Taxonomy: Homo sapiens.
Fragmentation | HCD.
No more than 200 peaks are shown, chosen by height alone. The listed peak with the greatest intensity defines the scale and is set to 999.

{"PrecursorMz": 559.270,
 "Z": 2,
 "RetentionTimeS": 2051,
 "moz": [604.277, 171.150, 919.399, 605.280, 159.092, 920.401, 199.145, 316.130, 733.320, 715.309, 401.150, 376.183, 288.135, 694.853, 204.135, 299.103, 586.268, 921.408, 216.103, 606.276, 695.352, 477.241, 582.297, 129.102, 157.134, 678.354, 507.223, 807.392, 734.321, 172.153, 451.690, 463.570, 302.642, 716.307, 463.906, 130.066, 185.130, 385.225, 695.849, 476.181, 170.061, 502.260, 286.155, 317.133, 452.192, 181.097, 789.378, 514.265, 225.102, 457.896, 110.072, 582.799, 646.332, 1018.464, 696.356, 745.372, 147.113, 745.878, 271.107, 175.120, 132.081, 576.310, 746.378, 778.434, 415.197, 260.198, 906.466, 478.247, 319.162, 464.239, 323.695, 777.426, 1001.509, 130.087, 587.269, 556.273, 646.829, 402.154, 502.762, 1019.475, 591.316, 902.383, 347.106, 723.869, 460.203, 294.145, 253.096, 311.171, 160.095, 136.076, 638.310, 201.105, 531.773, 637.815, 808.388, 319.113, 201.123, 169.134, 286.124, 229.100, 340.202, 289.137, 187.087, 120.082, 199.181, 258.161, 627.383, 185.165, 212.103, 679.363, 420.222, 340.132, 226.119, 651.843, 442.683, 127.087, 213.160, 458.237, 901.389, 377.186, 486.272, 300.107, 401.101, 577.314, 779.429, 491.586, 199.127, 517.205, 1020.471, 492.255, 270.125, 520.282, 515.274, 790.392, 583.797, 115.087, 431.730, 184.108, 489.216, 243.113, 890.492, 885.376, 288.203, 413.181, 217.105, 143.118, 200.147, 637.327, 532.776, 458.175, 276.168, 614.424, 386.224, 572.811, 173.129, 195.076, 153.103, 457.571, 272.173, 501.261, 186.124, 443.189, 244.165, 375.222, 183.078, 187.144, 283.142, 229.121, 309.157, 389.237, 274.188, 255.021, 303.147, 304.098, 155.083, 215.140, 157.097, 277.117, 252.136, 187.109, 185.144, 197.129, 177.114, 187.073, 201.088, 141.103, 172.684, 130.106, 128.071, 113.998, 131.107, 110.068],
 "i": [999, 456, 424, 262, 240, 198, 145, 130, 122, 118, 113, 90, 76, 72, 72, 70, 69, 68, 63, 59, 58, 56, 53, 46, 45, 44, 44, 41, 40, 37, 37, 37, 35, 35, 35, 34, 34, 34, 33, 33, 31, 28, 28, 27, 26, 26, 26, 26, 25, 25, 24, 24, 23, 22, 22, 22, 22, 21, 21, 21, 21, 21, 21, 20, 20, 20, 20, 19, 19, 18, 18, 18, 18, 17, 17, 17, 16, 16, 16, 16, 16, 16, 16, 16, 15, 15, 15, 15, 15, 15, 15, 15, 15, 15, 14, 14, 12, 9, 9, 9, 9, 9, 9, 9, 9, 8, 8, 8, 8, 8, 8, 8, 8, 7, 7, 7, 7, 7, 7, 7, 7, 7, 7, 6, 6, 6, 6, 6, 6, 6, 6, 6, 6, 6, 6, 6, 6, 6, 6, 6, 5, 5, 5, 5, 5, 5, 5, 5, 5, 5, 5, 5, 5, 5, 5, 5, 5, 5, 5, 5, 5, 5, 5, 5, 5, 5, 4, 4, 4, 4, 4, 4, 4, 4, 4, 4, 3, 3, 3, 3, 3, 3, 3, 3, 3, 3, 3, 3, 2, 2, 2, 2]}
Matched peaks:
- 147.113: y1 +K
- 204.135: y2 +G
- 319.162: y3 +D
- 376.183: y4 +G
- 507.223: y5 +M
- 604.277: y6 +P
- 302.642: y6++
- 733.320: y7 +E
- 919.399: y8 +W
- 460.203: y8++
- 1018.464: y9 +V
- 199.145: b2 +VV
- 385.225: b3 +W
- 514.265: b4 +E
- 129.102: y1-H2O
- 130.087: y1-NH3
- 186.124: y2-H2O
- 187.109: y2-NH3
- 489.216: y5-H2O
- 586.268: y6-H2O
- 715.309: y7-H2O
- 901.389: y8-H2O
- 451.690: y8-NH3++
- 171.150: a2
- 486.272: a4
- 201.105: int PM-CO
- 229.100: int PM
- 258.161: int VW-CO
- 286.124: int PMG
- 286.155: int VW
- 288.135: int WE-CO
- 304.098: int MGD
- 316.130: int WE
- 401.150: int PMGD
- 413.181: int WEP
- 415.197: int VWE
- 458.175: int PMGDG
- 159.092: Imm-W
- 130.106: y1-H2O isotope
- 160.095: Imm-W isotope
- 172.153: a2 isotope
- 200.147: b2 isotope
- 289.137: int WE-CO isotope
- 303.147: y6++ isotope
- 317.133: int WE isotope
- 377.186: y4 isotope
- 402.154: int PMGD isotope
- 452.192: y8-NH3++ isotope
- 587.269: y6-H2O isotope
- 605.280: y6 isotope
- 716.307: y7-H2O isotope
- 734.321: y7 isotope
- 920.401: y8 isotope
- 921.408: y8 2nd isotope
- 1019.475: y9 isotope
- 1020.471: y9 2nd isotope
First choice: VVWEPMGDGK
ID confidence: 0.99
PTMs: none | Explained intensity: 68% | Source protein: EARP and GARP complex-interacting protein 1 (EIPR1, Q53HC9) | Position in protein: 140-149